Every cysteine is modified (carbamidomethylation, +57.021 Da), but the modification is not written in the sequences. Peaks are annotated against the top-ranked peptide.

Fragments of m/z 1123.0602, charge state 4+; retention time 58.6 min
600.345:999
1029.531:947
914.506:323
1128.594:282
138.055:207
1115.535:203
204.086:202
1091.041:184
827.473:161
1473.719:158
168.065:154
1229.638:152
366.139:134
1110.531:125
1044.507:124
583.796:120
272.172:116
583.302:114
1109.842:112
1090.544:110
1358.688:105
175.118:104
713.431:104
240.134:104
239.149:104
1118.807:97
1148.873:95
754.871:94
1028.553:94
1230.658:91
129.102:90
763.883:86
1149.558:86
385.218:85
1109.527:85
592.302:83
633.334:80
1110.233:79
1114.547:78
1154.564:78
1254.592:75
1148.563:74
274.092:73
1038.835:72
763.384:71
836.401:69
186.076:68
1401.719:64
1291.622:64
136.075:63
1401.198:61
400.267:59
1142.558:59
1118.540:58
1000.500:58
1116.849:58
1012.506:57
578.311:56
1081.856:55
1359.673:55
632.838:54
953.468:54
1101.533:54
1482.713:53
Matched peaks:
175.118  y1 +R
600.345  y5
713.431  y6 +I
827.473  y7 +N
914.506  y8 +S
1029.531  y9 +N[+0.9840]
1128.594  y10 +V
1229.638  y11 +T
1358.688  y12 +E
1473.719  y13 +D
1401.198  y24²⁺
1482.713  y25²⁺ +Y
1091.041  y37⁴⁺
385.218  b3 +QKQ
592.302  b10²⁺
763.384  b13²⁺ +VNE
1044.507  b26³⁺
1012.506  y9-NH3
239.149  b2-H2O
240.134  b2-NH3
953.468  b8-NH3
583.302  b10-H2O²⁺
583.796  b10-NH3²⁺
632.838  b11-H2O²⁺
633.334  b11-NH3²⁺
754.871  b13-NH3²⁺
836.401  b14-NH3²⁺
1118.540  parent-H2O⁴⁺
1118.807  parent-NH3⁴⁺
136.075  immonium Y
763.883  b13²⁺ iso1
Possible sequences:
1. QKQVKDNENVVNEYSSELEKHQLYIDETVN[+0.9840]SNIPTNLR (prob. 90%)
Error: +1.6 ppm | Cleavages seen: 15 of 37 | Species: Homo sapiens | Residues the ladder does not order: K2-Q3, V4-V10, V11-E13, S15-I25, P34-L37

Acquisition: This sample is of Homo sapiens origin. Recorded for this sample: material: ejaculated spermatozoa. The digest was prepared with trypsin. Fragmentation was done with HCD.